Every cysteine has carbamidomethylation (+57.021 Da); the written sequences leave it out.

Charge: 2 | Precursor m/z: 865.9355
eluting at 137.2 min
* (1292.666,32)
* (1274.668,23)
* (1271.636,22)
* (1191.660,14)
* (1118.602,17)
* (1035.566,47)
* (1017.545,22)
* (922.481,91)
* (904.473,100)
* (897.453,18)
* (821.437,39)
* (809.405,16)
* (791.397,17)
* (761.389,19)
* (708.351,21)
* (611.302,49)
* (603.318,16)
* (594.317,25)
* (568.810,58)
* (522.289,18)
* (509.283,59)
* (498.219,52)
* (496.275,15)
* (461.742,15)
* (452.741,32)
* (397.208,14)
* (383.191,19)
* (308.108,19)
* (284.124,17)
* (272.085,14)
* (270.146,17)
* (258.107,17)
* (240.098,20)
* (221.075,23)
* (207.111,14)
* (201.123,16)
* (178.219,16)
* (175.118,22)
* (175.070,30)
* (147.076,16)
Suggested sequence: IPADVDPLTITSSLSSD (very high, 99%)
PTMs: none
Monoisotopic mass: 1729.8622 Da
Matched intensity: 58%
Bond coverage: 9 of 16
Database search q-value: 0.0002
Species: Homo sapiens
Neutral mass: 1729.856 Da
Peptide ends: one end was not made by the enzyme
Residues whose order the peaks leave open: I1-D4, T11-L14, S16-D17
Labelled peaks: b9-H2O 904.473; b9 922.481; internal PADVD 498.219; b6 611.302; b10 1035.566; b8 821.437; b13-H2O 1292.666; internal SS 175.070; y2 221.075; b10-H2O 1017.545; b7 708.351; y3 308.108; internal PADV 383.191; internal PAD 284.124; b11-H2O 1118.602; internal SS-CO 147.076; internal SL 201.123; b5 496.275; b4 397.208

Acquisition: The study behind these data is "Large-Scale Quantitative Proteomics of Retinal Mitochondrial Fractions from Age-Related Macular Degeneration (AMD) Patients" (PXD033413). The sample was obtained from Homo sapiens. Recorded for this sample: material: retinal pigment epithelium, organelle-enriched fraction; clinical group: no AMD (Minnesota Grading System stage 1). Cleavage enzyme: trypsin. The data come from Orbitrap Fusion Lumos.